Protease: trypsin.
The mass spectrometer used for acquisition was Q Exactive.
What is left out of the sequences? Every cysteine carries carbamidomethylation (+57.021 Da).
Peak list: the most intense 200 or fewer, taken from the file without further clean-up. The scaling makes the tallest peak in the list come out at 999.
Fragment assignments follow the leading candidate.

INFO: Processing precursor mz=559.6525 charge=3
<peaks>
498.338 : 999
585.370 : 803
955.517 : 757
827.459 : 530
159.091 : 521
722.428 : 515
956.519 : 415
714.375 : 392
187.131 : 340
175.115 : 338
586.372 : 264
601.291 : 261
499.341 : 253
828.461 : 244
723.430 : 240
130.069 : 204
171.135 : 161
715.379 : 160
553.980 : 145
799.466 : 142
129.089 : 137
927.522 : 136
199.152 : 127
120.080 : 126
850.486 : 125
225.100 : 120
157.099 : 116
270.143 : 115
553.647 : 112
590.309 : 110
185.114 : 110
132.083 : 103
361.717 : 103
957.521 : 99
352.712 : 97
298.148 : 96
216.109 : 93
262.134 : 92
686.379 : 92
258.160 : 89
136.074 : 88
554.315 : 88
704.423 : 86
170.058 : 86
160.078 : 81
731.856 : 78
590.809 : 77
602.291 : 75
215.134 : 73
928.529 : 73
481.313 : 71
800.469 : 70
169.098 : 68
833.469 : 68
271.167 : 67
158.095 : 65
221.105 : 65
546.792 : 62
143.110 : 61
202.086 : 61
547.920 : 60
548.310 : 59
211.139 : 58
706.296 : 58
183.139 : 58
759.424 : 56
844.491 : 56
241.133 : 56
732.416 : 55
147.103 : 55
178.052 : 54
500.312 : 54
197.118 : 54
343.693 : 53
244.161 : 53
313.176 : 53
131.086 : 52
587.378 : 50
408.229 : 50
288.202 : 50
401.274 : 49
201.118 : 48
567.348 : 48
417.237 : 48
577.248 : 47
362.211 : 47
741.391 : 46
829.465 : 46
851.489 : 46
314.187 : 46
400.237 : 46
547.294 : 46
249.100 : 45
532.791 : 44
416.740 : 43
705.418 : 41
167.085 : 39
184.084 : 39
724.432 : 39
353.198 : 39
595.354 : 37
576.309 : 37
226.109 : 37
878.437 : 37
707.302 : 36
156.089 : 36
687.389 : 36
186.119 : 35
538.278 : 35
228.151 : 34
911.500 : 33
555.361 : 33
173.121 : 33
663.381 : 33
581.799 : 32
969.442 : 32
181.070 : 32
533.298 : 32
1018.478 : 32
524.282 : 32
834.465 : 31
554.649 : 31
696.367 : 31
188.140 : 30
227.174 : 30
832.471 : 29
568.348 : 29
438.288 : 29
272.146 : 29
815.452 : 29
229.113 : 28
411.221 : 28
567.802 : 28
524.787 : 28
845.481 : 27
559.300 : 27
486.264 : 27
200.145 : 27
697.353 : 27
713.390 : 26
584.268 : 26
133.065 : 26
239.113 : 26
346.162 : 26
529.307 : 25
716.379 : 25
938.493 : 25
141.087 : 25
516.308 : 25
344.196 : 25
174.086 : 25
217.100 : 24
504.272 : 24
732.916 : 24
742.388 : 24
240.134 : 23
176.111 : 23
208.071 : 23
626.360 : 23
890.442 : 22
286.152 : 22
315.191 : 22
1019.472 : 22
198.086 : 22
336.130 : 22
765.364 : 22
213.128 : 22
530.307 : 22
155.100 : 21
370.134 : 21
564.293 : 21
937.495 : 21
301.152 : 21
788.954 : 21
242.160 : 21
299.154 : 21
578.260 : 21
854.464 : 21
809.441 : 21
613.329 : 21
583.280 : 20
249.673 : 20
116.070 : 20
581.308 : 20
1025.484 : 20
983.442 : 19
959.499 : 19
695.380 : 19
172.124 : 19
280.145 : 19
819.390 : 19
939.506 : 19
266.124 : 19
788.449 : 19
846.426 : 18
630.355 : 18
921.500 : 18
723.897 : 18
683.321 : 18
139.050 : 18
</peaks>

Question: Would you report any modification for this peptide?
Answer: Nope.

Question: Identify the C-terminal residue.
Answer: It is arginine (R).

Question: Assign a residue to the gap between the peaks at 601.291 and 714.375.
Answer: Gap of 113.084 observed, consistent with residue mass 113.084 for leucine or isoleucine (L/I).

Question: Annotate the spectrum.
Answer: 498.338 [y4], 585.370 [y5], 955.517 [b8], 827.459 [b7], 722.428 [y6], 956.519 [b8 iso1], 714.375 [b6], 586.372 [y5 iso1], 601.291 [b5], 499.341 [y4 iso1], 828.461 [b7 iso1], 723.430 [y6 iso1], 715.379 [b6 iso1], 553.980 [precursor-17(3+)], 799.466 [a7], 927.522 [a8], 850.486 [y7], 553.647 [precursor-18(3+)], 590.309 [b10(2+)], 361.717 [y6(2+)], 957.521 [b8 iso2], 352.712 [y6-18(2+)], 686.379 [a6], 554.315 [precursor-17(3+) iso1], 704.423 [y6-18], 590.809 [b10(2+) iso1], 602.291 [b5 iso1], 928.529 [a8 iso1], 481.313 [y4-17], 800.469 [a7 iso1], 546.792 [b9(2+)], 587.378 [y5 iso2], 288.202 [y2], 417.237 [y7-17(2+)], 829.465 [b7 iso2], 851.489 [y7 iso1], 547.294 [b9(2+) iso1], 416.740 [y7-18(2+)], 724.432 [y6 iso2], 687.389 [a6 iso1], 538.278 [b9-17(2+)], 581.799 [b10-17(2+)], 554.649 [precursor-17(3+) iso2], 696.367 [b6-18], 227.174 [LL internal], 832.471 [y7-18], 486.264 [b4], 697.353 [b6-17], 584.268 [b5-17], 716.379 [b6 iso2], 938.493 [b8-17], 301.152 [b5(2+)], 788.954 [y13(2+) iso1], 809.441 [b7-18], 583.280 [b5-18], 249.673 [y4(2+)], 695.380 [b12(2+)], 266.124 [QH internal], 788.449 [y13(2+)]

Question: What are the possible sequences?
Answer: TLDRDLLQHSPLLR (very high)

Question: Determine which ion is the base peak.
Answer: That's y4 at m/z 498.338, in other words the last 4 residues (PLLR), charge 1+.